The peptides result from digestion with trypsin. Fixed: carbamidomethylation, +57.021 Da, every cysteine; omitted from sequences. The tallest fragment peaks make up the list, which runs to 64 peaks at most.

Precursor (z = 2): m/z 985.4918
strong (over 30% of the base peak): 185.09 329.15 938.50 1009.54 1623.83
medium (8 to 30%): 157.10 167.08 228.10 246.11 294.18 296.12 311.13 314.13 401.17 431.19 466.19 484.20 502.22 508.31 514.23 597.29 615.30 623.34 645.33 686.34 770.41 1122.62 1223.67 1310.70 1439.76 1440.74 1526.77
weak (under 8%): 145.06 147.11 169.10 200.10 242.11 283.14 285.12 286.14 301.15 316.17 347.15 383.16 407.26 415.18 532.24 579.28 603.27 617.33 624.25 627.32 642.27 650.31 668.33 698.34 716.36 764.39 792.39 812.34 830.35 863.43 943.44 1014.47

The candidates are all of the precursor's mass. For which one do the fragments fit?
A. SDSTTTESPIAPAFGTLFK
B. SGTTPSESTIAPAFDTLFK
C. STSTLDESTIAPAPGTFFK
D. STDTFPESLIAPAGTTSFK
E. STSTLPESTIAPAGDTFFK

Candidate B.

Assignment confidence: firm
Marked peaks: 145.06: b2; 147.11: y1; 157.10: PS-CO internal; 167.08: PS-H2O internal; 169.10: AP internal; 185.09: PS internal; 228.10: b3-H2O; 246.11: b3; 286.14: TPS internal; 294.18: y2; 296.12: PSE-H2O internal; 314.13: PSE internal; 316.17: PAF internal; 329.15: b4-H2O; 347.15: b4; 401.17: PSES internal; 407.26: y3; 415.18: TPSE internal; 431.19: PAFD internal; 502.22: PSEST internal; 508.31: y4; 532.24: PAFDT internal; 615.30: PSESTI internal; 623.34: y5; 642.27: b7-H2O; 645.33: PAFDTL internal; 770.41: y6; 830.35: b9-H2O; 938.50: y8; 943.44: b10-H2O; 1009.54: y9; 1014.47: b11-H2O; 1122.62: y10; 1223.67: y11; 1310.70: y12; 1526.77: y14; 1623.83: y15